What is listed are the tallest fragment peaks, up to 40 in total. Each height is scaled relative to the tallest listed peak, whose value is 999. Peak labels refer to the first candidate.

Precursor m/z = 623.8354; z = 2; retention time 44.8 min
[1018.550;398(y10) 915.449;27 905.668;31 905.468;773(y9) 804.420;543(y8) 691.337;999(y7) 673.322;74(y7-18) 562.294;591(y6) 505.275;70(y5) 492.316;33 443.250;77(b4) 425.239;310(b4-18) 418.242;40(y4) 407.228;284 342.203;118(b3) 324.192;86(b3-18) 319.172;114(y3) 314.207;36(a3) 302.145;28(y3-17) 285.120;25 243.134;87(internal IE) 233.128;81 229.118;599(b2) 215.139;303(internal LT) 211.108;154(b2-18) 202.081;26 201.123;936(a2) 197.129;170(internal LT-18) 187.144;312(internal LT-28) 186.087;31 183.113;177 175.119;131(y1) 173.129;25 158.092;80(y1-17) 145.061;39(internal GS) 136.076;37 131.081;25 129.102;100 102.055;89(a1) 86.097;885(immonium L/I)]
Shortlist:
1. EVLTIEGSVGSR [secure]
Modifications: none
Precursor error: -0.2 ppm
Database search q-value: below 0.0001
Observed mass: 1245.656 Da

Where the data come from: This sample is of Microbacterium sp. origin. Enzymatic digestion was performed using trypsin. MS instrument: Q Exactive HF.